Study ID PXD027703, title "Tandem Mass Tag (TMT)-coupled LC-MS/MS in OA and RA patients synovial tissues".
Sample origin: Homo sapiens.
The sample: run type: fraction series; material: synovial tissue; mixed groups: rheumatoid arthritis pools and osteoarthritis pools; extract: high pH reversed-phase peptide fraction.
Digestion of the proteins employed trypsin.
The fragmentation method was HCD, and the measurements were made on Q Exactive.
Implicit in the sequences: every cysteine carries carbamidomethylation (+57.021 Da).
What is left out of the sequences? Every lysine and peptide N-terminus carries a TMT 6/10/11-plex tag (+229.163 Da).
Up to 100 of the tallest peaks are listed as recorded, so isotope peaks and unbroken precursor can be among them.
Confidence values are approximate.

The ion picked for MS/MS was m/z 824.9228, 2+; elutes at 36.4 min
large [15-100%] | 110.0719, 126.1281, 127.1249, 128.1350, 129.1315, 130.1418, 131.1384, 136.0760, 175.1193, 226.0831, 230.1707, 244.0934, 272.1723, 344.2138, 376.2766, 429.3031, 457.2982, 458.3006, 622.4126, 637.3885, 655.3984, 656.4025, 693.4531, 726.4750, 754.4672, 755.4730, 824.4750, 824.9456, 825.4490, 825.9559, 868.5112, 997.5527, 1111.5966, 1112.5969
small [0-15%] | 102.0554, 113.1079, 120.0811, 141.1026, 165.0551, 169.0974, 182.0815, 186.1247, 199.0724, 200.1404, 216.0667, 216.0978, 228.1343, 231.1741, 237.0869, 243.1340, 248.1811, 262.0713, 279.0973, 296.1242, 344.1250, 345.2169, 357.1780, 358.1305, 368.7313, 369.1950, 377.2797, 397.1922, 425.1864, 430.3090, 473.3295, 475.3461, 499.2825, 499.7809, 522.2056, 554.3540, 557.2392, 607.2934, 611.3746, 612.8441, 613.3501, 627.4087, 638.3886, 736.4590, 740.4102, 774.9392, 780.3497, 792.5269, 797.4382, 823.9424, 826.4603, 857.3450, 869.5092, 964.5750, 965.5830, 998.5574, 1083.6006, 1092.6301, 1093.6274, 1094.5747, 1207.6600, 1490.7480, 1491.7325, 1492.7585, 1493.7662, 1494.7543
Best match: NIPTVNENLENY (confidence 99%)
Mods: only the fixed ones
Theoretical neutral mass: 1647.8307 Da
Explained intensity: 61%
Bond coverage: 10 of 11
From protein: Lumican (LUM, P51884)
Residues: 268-279
Species: Homo sapiens
Observed mass: 1647.831 Da
Residues the ladder does not order: L9-E10
Ion assignments:
y1: 182.0815
y2: 296.1242
b1: 344.2138
b2: 457.2982
b3: 554.3540
b4: 655.3984
b5: 754.4672
b6: 868.5112
b7: 997.5527
b8: 1111.5966
y2-17: 279.0973
b4-18: 637.3885
b5-18: 736.4590
b8-17: 1094.5747
b9-17: 1207.6600
a2: 429.3031
a5: 726.4750
a8: 1083.6006
internal-ENL: 357.1780
imm. E: 102.0554
imm. Y: 136.0760
whole tag: 230.1707
reporter: 126.1281
reporter: 127.1249
reporter: 128.1350
reporter: 129.1315
reporter: 130.1418
reporter: 131.1384
whole tag M+1: 231.1741
b1 M+1: 345.2169
a2 M+1: 430.3090
b2 M+1: 458.3006
b4-18 M+1: 638.3886
b4 M+1: 656.4025
b5 M+1: 755.4730
b6 M+1: 869.5092
b7 M+1: 998.5574
b8 M+1: 1112.5969